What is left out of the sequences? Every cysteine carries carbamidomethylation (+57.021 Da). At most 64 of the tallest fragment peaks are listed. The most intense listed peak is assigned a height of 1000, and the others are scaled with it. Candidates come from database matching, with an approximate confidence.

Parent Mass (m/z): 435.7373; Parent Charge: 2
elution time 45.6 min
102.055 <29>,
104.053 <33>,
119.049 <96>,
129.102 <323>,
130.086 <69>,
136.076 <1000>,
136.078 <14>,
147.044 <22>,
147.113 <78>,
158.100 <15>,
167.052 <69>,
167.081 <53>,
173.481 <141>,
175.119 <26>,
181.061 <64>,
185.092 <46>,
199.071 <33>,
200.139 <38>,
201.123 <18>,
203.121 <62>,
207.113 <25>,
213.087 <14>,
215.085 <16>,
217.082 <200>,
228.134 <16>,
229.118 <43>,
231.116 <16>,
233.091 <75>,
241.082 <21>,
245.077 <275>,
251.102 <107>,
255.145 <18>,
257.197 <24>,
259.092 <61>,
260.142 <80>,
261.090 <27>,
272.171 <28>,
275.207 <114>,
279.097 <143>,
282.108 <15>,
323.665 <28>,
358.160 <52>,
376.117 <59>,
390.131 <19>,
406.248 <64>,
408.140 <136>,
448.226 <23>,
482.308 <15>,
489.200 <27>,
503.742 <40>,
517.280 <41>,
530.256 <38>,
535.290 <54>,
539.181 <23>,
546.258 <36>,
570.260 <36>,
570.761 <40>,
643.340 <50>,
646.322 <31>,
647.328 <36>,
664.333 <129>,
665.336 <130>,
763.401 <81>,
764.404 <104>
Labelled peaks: 175.119 (y1+ +R); 272.171 (y2+ +P); 530.256 (y4+ +EE); 643.340 (y5+ +I); 228.134 (b2+ +NL); 255.145 (y2-NH3+); 200.139 (a2+); 102.055 (Imm-E)
Call: NLIEEPR (90%)
Mods: none
Theoretical neutral mass: 869.4607 Da
Error: -0.7 ppm
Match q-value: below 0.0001
Observed mass: 869.460 Da
Order taken from the database: N1-L2
Likely interfering peptide: YDEMVEEMKK, charge 3, m/z 434.53; its peaks: 147.113 (y1+); 275.207 (y2+); 279.097 (b2+); 406.248 (y3+); 408.140 (b3+); 535.290 (y4+); 539.181 (b4+); 664.333 (y5+); 763.401 (y6+)

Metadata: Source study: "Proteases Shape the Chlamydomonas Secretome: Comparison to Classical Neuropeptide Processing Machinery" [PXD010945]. Sample from Chlamydomonas reinhardtii. Recorded for this sample: material: soluble secretome of mating gametes; extract: SDS-PAGE gel slice, tryptic digest. Proteins were cut into peptides with trypsin. The fragmentation method was HCD, and the measurements were made on Orbitrap Fusion.